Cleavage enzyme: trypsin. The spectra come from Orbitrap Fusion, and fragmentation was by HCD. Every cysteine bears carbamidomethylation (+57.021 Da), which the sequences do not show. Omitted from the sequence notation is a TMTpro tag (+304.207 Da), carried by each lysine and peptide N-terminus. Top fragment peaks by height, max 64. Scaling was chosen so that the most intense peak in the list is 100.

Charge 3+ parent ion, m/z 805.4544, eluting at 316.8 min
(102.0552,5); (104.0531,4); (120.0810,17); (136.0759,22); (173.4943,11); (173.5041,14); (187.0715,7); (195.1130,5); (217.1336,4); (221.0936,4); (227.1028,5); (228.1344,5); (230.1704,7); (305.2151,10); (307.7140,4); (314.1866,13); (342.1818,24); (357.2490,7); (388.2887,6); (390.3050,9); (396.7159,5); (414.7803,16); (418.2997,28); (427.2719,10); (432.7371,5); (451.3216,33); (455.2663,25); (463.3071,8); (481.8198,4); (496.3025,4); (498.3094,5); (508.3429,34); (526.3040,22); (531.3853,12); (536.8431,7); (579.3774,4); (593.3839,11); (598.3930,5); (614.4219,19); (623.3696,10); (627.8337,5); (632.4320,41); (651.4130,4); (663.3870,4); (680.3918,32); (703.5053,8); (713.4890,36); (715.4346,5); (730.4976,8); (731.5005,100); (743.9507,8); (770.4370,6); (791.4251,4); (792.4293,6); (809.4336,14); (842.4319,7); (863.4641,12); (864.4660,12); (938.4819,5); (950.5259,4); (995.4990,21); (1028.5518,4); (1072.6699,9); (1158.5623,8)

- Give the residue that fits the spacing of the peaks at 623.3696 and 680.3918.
  Gap of 57.0222 observed, consistent with residue mass 57.0215 for glycine (G).

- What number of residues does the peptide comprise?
  It contains 17 residues.

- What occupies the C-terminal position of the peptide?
  Lysine, i.e. K.

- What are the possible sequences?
  1. IITVPPFLAYGEEGDGK | 99%

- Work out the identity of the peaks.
  451.3216 [y1 +K], 508.3429 [y2 +G], 623.3696 [y3 +D], 680.3918 [y4 +G], 809.4336 [y5 +E], 938.4819 [y6 +E], 995.4990 [y7 +G], 1158.5623 [y8 +Y], 842.4319 [y13²⁺], 418.2997 [b1 +I], 531.3853 [b2 +I], 632.4320 [b3 +T], 731.5005 [b4 +V], 1072.6699 [b7 +PPF], 791.4251 [y5-H2O], 614.4219 [b3-H2O], 713.4890 [b4-H2O], 390.3050 [a1], 703.5053 [a4], 187.0715 [int GE], 195.1130 [int PP], 221.0936 [int YG], 342.1818 [int PPF], 455.2663 [int PPFL], 526.3040 [int PPFLA], 102.0552 [imm E], 120.0810 [imm F], 136.0759 [imm Y], 305.2151 [tag ion]

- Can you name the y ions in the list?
  y1, y2, y3, y4, y5, y6, y7, y8 and y13.

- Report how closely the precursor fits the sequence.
  The calculated m/z equals 805.4536; accordingly, the error equals +1.0 ppm.